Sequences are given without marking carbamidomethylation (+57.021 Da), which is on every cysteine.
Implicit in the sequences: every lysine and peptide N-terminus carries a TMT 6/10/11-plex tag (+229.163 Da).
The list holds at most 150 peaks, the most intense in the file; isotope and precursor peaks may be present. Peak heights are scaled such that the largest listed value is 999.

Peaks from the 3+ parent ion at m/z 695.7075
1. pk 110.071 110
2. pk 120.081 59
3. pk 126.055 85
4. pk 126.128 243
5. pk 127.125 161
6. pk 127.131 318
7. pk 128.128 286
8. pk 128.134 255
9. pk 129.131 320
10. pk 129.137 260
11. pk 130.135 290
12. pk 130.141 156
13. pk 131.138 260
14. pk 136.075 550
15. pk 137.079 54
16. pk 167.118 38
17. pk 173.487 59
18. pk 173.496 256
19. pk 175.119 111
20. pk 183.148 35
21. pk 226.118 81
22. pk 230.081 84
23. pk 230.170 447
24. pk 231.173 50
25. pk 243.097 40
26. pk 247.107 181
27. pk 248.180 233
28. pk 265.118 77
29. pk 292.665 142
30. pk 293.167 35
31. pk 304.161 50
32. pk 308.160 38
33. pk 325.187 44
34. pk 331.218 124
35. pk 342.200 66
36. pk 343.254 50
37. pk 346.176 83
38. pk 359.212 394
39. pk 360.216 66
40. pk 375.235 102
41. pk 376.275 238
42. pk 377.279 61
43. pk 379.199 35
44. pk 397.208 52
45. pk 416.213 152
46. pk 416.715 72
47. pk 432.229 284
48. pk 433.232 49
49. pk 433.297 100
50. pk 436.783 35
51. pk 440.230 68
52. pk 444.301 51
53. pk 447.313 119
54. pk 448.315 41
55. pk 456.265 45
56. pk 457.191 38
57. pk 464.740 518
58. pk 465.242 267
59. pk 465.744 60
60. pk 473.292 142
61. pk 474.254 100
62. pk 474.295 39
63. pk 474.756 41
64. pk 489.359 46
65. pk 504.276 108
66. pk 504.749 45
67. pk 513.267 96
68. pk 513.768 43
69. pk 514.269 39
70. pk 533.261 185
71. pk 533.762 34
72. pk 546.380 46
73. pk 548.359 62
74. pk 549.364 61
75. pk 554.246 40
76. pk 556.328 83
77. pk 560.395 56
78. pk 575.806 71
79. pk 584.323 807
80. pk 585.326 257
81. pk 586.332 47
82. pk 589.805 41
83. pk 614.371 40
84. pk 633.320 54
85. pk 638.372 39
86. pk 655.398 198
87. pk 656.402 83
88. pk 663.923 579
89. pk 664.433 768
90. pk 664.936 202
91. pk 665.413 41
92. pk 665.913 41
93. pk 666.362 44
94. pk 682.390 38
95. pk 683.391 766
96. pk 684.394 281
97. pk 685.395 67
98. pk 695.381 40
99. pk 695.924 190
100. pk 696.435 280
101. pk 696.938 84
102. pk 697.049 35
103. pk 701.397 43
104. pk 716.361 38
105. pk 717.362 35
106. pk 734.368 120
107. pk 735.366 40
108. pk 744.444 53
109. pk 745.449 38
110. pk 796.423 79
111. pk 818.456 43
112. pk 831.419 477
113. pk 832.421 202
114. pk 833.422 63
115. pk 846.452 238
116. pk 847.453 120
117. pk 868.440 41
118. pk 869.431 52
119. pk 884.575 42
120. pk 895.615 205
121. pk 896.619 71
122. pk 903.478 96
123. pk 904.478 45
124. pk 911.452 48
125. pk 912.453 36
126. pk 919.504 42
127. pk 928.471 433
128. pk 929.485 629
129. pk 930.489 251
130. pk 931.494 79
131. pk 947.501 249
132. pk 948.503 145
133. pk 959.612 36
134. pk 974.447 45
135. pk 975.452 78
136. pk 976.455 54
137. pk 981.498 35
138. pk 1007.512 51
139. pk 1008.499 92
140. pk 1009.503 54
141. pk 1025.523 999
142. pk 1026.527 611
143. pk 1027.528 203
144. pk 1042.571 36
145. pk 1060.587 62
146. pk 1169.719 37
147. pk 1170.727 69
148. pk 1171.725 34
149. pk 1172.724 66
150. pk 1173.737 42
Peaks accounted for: 1025.523 is y9; 584.323 is b3; 683.391 is b4; 929.485 is b6-H2O; 1026.527 is y9 iso1; 136.075 is Y immonium; 464.740 is y8++; 831.419 is y7; 230.170 is cleaved tag; 928.471 is y8; 359.212 is b1; 129.131 is reporter ion; 127.131 is reporter ion; 130.135 is reporter ion; 128.128 is reporter ion; 684.394 is b4 iso1; 465.242 is y8++ iso1; 129.137 is reporter ion; 131.138 is reporter ion; 585.326 is b3 iso1; 128.134 is reporter ion; 930.489 is b6-H2O iso1; 947.501 is b6; 126.128 is reporter ion; 846.452 is b5; 1027.528 is y9 iso2; 832.421 is y7 iso1; 655.398 is a4; 247.107 is internal YT-H2O; 127.125 is reporter ion; 130.141 is reporter ion; 416.213 is y7++; 948.503 is b6 iso1; 331.218 is a1; 847.453 is b5 iso1; 734.368 is y6; 175.119 is y1; 504.276 is y4; 375.235 is y3; 513.267 is y9++; 1008.499 is y9-NH3; 556.328 is a3; 656.402 is a4 iso1; 226.118 is internal PQ; 931.494 is b6-H2O iso2; 265.118 is internal YT; 416.715 is y7++ iso1; 685.395 is b4 iso2; 360.216 is b1 iso1; 833.422 is y7 iso2; 1060.587 is b7; 465.744 is y8++ iso2; 1009.503 is y9-NH3 iso1; 633.320 is y5; 137.079 is Y immonium iso1; 1007.512 is y9-H2O; 231.173 is cleaved tag iso1; 911.452 is y8-NH3; 586.332 is b3 iso2; 456.265 is b2; 504.749 is y9-NH3++; 666.362 is b4-NH3; 325.187 is internal PQV; 818.456 is a5; 513.768 is y9++ iso1; 919.504 is a6; 554.246 is internal PPTEE; 735.366 is y6 iso1; 514.269 is y9++ iso2; 457.191 is internal PTEE; 716.361 is y6-H2O; 308.160 is y5-H2O++; 1042.571 is b7-H2O; 912.453 is y8-NH3 iso1; 717.362 is y6-H2O iso1
Rank 1: EPQVYTLPPPTEELSR
Match confidence: confident, 99%
Chemical formula: C91[13C]4H150N21[15N]O30
Theoretical neutral mass: 2084.0993 Da
Share of listed intensity explained: 67%
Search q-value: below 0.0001

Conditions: Sample organism: Sus scrofa domesticus. Conditions of this sample: strain: Large White; material: myocardial tissue. Cleaved with trypsin. The instrument was Orbitrap Fusion, and the fragmentation method was HCD.